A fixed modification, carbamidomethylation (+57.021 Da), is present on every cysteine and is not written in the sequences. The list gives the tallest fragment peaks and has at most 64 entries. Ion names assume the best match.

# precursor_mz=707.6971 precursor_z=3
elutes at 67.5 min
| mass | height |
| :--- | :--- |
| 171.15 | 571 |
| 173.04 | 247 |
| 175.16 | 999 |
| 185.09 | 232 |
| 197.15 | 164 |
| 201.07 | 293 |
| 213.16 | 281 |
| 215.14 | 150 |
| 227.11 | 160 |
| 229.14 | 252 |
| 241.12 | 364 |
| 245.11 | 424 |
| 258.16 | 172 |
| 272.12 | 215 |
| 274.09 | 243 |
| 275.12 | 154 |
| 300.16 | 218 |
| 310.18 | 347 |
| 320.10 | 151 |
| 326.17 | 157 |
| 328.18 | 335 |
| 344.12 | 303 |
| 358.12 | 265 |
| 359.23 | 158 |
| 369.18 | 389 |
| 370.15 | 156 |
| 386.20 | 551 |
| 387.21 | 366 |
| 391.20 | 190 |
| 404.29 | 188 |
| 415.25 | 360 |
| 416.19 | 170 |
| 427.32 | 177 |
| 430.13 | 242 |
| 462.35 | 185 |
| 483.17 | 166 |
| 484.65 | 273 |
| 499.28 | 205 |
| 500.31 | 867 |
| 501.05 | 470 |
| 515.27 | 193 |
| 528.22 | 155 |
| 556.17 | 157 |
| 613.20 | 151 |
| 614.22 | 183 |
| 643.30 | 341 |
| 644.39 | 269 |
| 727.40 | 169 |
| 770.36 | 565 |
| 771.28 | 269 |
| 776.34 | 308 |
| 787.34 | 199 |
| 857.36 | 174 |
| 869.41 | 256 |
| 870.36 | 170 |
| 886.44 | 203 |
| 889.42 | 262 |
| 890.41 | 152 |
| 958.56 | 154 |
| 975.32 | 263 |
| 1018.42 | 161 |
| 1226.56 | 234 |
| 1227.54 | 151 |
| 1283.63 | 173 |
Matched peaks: 175.16 -> y1, 386.20 -> y3, 499.28 -> y4, 776.34 -> y6, 889.42 -> y7, 1018.42 -> y8, 258.16 -> b2, 515.27 -> b4, 614.22 -> b5, 272.12 -> y2-NH3, 241.12 -> b2-NH3, 890.41 -> y7 M+1
Putative IDs:
- TREKVEAAM(+15.99)AELNYIPNR	99%
Modifications: oxidation on M9
Monoisotopic mass: 2120.0684 Da
Matched intensity: 22%
Backbone bonds with an ion: 9 of 17
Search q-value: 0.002
Measured neutral mass: 2120.069 Da
Residues the ladder does not order: T1-R2, E3-K4, E6-A10, N13-Y14, P16-N17

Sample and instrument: The sample comes from Escherichia coli. Recorded for this sample: material: cells. Digest: trypsin. The spectra were recorded on Orbitrap Fusion Lumos. Fragment m/z values are accurate only to about 0.5.